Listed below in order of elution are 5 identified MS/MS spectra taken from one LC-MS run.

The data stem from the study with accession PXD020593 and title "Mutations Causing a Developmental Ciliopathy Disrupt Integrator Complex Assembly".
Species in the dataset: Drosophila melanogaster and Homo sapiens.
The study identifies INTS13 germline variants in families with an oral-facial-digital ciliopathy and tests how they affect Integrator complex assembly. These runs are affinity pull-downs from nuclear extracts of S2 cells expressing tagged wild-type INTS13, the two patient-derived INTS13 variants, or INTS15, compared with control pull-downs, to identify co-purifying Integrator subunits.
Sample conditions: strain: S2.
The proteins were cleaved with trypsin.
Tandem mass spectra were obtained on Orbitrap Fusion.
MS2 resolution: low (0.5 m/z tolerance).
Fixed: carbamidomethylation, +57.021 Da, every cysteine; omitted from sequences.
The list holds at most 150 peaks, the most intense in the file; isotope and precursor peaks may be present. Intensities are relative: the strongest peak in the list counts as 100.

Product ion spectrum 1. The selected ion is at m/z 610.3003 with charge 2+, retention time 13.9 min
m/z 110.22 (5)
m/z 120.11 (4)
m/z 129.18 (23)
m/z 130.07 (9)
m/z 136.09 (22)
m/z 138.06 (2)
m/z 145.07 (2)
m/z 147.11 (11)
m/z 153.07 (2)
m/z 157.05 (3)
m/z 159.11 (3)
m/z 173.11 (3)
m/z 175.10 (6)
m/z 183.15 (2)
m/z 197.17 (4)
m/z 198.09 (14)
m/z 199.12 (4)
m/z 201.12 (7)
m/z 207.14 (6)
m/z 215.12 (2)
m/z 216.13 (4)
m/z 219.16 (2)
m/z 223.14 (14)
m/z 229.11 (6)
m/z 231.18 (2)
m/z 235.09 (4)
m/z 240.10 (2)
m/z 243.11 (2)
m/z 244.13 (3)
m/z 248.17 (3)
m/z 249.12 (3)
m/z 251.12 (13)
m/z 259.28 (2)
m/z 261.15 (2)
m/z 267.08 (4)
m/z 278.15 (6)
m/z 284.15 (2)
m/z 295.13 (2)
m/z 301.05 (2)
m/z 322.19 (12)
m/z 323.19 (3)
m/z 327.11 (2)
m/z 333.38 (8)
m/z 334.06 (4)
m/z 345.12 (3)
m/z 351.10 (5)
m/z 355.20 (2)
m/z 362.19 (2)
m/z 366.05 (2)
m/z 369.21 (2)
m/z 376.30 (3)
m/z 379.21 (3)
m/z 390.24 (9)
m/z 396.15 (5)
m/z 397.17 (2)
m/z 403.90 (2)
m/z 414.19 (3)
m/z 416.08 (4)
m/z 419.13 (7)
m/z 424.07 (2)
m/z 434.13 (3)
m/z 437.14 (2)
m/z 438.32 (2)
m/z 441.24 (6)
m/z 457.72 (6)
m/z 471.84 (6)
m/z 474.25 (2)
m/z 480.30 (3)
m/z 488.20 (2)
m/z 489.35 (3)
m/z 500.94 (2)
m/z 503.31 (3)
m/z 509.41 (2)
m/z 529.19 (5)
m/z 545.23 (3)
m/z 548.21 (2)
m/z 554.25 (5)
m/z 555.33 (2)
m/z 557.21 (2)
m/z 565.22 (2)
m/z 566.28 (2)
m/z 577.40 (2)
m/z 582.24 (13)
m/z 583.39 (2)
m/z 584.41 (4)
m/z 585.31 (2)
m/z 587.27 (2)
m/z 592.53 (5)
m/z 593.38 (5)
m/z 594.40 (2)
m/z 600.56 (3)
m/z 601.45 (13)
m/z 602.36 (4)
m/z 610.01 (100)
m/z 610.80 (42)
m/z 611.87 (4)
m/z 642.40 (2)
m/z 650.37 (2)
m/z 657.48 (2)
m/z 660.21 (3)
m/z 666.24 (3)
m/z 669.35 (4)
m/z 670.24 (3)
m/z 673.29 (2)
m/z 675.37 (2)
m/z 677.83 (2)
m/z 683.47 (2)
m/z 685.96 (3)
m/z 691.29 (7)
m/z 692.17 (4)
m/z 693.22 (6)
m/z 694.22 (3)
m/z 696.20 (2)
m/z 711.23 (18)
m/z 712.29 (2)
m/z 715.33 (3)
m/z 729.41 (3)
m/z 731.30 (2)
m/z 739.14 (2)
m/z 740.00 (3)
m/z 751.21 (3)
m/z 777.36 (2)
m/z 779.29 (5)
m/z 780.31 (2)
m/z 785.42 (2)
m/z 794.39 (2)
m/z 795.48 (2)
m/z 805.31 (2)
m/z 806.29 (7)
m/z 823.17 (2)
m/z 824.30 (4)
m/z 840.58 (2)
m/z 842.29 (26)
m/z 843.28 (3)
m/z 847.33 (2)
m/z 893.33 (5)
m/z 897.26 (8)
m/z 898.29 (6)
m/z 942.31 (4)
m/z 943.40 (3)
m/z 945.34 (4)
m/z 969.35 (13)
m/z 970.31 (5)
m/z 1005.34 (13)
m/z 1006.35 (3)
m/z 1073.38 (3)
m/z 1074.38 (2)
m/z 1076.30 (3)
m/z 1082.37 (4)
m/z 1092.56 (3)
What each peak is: y1 +K (147.11), y2 +M (278.15), y3 +Y (441.24), y4 +L (554.25), y5 +D (669.35), y6 +H (806.29), y6 2+ (403.90), y7 +Y (969.35), y8 +L (1082.37), b2 +HL (251.12), b3 +Y (414.19), b5 +HD (666.24), b6 +L (779.29), b6 2+ (390.24), b7 +Y (942.31), b8 +M (1073.38), y1-H2O (129.18), y2-NH3 (261.15), b3-H2O (396.15), a2 (223.14), precursor-H2O 2+ (601.45), imm Y (136.09), b6 isotope (780.31), b7 isotope (943.40), y7 isotope (970.31)
Candidate: HLYHDLYMK
Estimated probability: 0.99
PTMs: none; Mass error: +0.4 ppm; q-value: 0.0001; Taxon: Drosophila melanogaster; Neutral mass: 1218.586 Da

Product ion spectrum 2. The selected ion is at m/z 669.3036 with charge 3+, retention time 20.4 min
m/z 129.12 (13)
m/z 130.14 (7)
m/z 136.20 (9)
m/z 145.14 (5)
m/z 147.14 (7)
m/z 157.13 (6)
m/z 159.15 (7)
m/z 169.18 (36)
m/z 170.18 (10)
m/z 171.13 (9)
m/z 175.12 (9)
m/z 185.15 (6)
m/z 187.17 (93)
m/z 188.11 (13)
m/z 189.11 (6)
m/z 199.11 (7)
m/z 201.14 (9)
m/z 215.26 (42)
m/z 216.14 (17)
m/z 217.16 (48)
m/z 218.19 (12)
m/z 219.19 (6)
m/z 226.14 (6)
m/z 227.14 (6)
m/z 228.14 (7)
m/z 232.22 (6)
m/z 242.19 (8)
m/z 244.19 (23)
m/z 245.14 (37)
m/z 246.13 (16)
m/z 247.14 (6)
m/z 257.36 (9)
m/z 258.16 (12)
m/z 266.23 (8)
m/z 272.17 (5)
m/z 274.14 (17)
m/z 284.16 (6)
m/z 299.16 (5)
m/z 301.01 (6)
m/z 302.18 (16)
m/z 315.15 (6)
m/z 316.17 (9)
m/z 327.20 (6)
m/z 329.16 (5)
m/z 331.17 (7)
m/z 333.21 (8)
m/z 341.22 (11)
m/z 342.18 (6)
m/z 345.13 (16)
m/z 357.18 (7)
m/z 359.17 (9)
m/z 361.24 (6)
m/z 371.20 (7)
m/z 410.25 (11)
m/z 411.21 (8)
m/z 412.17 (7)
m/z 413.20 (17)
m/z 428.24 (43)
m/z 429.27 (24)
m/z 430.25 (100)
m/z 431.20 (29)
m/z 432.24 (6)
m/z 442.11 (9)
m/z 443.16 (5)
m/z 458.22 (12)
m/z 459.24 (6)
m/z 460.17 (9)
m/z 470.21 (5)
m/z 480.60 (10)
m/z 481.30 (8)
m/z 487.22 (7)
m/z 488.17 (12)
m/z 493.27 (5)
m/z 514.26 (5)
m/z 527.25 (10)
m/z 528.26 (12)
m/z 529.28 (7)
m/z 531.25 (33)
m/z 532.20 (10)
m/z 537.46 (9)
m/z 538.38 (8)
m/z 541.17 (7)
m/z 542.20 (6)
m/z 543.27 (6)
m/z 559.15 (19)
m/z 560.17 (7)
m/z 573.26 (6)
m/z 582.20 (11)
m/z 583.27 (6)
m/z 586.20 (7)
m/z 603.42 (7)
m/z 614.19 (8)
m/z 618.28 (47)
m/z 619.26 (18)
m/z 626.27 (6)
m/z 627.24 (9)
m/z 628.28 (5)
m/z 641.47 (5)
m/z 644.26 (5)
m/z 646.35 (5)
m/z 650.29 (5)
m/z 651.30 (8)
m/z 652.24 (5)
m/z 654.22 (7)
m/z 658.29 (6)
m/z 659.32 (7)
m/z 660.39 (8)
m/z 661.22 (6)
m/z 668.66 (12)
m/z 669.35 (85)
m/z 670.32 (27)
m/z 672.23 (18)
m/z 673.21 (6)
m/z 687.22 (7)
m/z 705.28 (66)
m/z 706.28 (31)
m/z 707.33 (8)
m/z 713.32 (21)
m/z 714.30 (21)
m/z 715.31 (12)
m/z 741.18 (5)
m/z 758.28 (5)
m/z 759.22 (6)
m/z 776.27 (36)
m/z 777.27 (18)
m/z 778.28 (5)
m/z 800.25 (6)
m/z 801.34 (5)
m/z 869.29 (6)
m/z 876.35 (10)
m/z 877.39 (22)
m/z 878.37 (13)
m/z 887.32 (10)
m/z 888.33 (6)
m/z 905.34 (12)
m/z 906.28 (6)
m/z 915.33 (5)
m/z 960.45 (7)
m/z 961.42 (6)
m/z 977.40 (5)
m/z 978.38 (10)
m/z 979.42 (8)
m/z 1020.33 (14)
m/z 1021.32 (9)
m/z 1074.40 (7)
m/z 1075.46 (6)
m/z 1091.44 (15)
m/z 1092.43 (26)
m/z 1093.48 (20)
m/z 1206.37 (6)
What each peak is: y1 +R (175.12), y3 +TG (333.21), y4 +P (430.25), y5 +T (531.25), y6 +S (618.28), y7 +S (705.28), y8 +A (776.27), y9 +E (905.34), y10 +D (1020.33), y11 +A (1091.44), b3 +DVS (302.18), b4 +G (359.17), b5 +E (488.17), b6 +A (559.15), b7 +L (672.23), b8 +Q (800.25), b9 +D (915.33), b13 2+ (651.30), y3-H2O (315.15), y3-NH3 (316.17), y4-NH3 (413.20), y5-NH3 (514.26), b6-H2O (541.17), a2 (187.17), a3 (274.14), a5 (460.17), y4 isotope (431.20), y5 isotope (532.20), b6 isotope (560.17), y6 isotope (619.26), b7 isotope (673.21), y7 isotope (706.28), y8 isotope (777.27), y9 isotope (906.28), y10 isotope (1021.32)
Candidate: DVSGEALQDADEASSTPTGR
Estimated probability: 0.99
PTMs: none; Mass error: +0.9 ppm; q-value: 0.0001; Taxon: Drosophila melanogaster; Neutral mass: 2004.889 Da

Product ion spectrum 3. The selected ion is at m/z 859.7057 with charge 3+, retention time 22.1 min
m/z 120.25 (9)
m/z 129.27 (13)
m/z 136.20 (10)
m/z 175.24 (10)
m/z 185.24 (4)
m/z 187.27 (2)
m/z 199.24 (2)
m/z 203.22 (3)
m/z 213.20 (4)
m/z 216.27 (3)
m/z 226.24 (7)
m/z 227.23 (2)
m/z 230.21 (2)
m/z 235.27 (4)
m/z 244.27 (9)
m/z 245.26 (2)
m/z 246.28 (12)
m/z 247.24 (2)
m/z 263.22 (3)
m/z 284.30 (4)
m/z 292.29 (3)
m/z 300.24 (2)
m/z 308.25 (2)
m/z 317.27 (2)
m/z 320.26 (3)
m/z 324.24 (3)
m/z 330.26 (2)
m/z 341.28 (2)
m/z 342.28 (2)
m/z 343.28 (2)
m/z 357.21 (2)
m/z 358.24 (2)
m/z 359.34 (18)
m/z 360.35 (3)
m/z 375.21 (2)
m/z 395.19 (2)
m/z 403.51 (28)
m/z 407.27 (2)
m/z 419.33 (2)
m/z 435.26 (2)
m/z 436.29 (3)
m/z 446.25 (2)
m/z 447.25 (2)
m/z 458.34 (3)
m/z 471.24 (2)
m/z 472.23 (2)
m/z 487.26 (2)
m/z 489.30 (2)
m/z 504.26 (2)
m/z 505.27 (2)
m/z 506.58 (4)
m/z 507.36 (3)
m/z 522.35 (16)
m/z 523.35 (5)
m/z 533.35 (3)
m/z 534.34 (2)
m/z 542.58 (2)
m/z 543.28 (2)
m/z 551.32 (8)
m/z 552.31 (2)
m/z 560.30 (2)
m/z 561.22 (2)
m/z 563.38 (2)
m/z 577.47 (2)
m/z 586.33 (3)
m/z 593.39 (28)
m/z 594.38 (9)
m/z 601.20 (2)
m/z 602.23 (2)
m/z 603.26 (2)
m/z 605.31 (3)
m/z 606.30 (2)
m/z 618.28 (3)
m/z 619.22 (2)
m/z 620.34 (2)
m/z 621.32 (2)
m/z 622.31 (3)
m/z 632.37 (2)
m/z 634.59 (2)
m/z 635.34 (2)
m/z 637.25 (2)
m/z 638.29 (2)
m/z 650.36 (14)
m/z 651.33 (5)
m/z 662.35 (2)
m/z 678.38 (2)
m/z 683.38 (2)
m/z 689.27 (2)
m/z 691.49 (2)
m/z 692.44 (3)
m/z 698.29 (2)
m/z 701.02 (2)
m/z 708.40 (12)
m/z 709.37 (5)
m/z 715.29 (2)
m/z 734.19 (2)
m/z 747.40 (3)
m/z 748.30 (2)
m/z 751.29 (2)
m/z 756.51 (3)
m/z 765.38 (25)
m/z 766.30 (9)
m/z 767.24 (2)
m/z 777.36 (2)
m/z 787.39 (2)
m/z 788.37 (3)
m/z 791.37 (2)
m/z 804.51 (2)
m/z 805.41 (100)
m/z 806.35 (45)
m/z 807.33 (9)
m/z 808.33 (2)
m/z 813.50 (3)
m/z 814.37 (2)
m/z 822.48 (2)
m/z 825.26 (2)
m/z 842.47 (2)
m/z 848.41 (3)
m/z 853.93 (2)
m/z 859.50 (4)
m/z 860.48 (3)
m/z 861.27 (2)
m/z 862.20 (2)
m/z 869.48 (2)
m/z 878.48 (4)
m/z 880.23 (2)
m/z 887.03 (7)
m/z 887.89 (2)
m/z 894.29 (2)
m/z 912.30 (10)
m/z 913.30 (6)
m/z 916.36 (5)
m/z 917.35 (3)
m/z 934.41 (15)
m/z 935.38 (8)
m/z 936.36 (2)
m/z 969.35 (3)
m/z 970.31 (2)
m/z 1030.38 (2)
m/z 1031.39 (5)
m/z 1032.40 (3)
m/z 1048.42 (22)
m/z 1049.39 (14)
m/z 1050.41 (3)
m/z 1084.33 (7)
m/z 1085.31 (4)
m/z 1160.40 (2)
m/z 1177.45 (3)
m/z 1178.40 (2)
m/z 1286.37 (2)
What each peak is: y1 +R (175.24), y2 +A (246.28), y3 +L (359.34), y4 +Y (522.35), y5 +A (593.39), y6 +D (708.40), y7 +P (805.41), y7 2+ (403.51), y8 +E (934.41), y9 +N (1048.42), y10 +E (1177.45), b3 +SGY (308.25), b4 +K (436.29), b5 +D (551.32), b6 +V (650.36), b8 +DF (912.30), b9 +G (969.35), b7 or b14 2+ (765.38), imm F (120.25), imm Y (136.20), y3 isotope (360.35), y4 isotope (523.35), b5 isotope (552.31), y5 isotope (594.38), b6 isotope (651.33), y6 isotope (709.37), y7 isotope (806.35), b8 isotope (913.30), b9 isotope (970.31), y9 isotope (1049.39), y10 isotope (1178.40)
Candidate: SGYKDVDFGDSDNENEPDAYLAR
Estimated probability: 0.99
PTMs: none; Mass error: +0.5 ppm; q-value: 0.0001; Taxon: Drosophila melanogaster; Neutral mass: 2576.095 Da

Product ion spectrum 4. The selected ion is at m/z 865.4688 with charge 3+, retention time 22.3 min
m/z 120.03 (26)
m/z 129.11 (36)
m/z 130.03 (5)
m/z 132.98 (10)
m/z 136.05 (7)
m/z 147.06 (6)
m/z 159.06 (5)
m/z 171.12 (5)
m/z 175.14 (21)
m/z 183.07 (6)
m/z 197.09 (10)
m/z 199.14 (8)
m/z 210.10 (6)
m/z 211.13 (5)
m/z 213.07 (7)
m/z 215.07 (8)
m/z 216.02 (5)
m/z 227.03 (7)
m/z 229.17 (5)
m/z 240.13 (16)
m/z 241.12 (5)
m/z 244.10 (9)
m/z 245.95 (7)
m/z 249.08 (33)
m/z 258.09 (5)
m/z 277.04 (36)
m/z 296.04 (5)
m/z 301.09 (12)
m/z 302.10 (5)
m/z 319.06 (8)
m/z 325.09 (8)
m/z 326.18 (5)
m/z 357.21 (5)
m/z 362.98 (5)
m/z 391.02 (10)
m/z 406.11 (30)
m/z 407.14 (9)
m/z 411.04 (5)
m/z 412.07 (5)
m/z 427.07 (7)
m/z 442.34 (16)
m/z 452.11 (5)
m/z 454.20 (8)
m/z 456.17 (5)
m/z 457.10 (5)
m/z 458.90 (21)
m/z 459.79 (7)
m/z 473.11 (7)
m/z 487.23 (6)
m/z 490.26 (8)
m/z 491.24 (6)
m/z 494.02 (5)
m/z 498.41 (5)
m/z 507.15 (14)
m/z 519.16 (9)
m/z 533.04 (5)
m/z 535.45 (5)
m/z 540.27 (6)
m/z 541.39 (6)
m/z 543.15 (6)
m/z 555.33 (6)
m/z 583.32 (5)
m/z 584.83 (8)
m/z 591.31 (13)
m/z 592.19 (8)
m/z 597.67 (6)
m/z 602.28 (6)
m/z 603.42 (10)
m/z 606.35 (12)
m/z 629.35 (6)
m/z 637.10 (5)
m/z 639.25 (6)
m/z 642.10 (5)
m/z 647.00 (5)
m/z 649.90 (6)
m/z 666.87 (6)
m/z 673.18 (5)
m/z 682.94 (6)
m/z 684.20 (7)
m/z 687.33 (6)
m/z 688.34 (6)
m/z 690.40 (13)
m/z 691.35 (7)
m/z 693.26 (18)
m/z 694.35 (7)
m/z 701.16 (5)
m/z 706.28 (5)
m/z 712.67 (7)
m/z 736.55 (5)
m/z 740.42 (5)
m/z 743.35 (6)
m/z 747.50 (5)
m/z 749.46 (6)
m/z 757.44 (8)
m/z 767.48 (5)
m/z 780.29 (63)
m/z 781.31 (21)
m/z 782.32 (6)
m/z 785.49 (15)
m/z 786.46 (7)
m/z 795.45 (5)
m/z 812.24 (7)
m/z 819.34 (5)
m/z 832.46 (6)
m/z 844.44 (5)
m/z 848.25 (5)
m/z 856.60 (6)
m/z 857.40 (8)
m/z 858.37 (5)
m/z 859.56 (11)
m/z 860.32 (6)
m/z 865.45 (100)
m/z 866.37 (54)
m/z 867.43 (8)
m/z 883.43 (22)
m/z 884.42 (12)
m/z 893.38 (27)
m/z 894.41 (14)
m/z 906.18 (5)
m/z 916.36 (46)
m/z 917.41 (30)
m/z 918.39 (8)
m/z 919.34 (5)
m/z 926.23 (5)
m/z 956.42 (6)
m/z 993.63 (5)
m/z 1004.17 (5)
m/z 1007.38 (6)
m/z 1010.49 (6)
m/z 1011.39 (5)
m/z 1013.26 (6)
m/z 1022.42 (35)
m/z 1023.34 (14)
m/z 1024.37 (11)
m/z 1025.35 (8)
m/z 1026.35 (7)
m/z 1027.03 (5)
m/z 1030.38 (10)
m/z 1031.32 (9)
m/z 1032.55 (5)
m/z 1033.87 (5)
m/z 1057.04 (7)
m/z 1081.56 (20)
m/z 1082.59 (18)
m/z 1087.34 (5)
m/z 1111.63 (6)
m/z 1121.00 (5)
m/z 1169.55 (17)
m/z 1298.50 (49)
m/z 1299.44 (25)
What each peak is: y1 +K (147.06), y4 +NLI (487.23), y6 +LS (687.33), y8 +PV (883.43), y10 +PT (1081.56), b2 +KE (258.09), b4 +PV (454.20), b5 +E (583.32), b9 2+ (535.45), b10 2+ +V (584.83), b13 2+ +DTE (757.44), b15 2+ +PT (856.60), y1-H2O (129.11), b2-H2O (240.13), b7-NH3 (795.45), y8 isotope (884.42)
Candidate: KEPVETKQEVDTEPTPVLSNLIK
Estimated probability: 0.99
PTMs: none; Mass error: -0.2 ppm; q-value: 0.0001; Taxon: Drosophila melanogaster; Neutral mass: 2593.385 Da

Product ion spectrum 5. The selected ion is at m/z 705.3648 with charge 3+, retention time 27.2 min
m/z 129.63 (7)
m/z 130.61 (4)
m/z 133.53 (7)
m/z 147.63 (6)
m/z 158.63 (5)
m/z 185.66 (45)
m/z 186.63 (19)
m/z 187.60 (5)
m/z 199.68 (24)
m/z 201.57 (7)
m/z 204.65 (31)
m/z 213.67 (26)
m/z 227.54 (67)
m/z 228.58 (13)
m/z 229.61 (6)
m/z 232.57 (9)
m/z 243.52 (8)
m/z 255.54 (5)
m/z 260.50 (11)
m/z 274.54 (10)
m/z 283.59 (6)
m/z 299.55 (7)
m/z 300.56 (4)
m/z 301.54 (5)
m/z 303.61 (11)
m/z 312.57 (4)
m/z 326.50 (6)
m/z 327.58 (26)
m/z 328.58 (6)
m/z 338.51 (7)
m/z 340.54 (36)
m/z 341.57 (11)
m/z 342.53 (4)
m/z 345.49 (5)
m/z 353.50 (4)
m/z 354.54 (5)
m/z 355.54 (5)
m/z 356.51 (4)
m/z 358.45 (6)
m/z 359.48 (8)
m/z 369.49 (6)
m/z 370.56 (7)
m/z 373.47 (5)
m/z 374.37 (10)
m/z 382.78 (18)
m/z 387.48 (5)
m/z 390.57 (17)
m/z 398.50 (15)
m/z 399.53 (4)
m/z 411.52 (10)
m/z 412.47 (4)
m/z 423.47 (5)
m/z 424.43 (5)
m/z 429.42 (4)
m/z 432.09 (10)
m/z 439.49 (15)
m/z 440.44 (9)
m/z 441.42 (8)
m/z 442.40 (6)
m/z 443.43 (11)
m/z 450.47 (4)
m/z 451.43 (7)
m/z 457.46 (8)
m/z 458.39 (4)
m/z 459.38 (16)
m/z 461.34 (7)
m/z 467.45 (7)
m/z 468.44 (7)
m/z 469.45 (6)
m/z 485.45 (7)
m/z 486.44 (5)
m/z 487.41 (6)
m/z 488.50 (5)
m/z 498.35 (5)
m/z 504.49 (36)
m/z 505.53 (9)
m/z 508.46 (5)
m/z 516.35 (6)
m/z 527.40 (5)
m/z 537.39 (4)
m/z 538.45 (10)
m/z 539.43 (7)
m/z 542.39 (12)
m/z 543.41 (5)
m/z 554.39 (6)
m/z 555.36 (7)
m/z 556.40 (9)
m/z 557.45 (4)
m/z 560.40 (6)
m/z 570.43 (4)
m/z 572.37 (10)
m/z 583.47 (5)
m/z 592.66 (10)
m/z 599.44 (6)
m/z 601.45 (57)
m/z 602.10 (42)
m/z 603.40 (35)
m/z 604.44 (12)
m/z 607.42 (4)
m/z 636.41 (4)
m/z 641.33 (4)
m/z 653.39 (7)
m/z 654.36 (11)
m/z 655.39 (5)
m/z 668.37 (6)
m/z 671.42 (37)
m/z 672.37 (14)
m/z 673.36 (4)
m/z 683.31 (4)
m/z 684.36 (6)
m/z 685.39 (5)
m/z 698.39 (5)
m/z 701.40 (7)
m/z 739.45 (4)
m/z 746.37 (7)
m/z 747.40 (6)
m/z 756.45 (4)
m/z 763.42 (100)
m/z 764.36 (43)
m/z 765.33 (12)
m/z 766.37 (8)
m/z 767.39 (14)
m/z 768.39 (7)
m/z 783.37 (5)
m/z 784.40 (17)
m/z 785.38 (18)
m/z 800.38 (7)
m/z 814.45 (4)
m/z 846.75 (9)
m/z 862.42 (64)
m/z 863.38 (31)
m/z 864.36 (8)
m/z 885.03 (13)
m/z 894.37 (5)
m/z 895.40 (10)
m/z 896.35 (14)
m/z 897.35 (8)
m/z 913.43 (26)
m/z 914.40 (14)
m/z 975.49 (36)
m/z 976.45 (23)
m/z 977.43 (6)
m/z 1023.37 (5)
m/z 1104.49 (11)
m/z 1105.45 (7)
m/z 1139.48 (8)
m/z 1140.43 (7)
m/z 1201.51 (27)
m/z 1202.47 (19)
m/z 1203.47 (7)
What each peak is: y5 (504.49), y6 +V (603.40), y7 +C (763.42), y8 +V (862.42), y9 +L (975.49), y10 +E (1104.49), y11 +P (1201.51), y11 2+ (601.45), b6 (556.40), b7 +D (671.42), b8 +I (784.40), b9 +E (913.43), b11 +PE (1139.48), y7-NH3 (746.37), b7-NH3 (654.36), b8-NH3 (767.39), b9-H2O (895.40), y5 isotope (505.53), b6 isotope (557.45), y6 isotope (604.44), b7-NH3 isotope (655.39), b7 isotope (672.37), y7 isotope (764.36), b8-NH3 isotope (768.39), y8 isotope (863.38), b9 isotope (914.40), y9 isotope (976.45), y10 isotope (1105.45), b11 isotope (1140.43), y11 isotope (1202.47)
Candidate: VLNASADIEPELVCVNSVGK
Estimated probability: 0.99
PTMs: only the fixed ones; Mass error: +0.0 ppm; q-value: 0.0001; Taxon: Drosophila melanogaster; Neutral mass: 2113.073 Da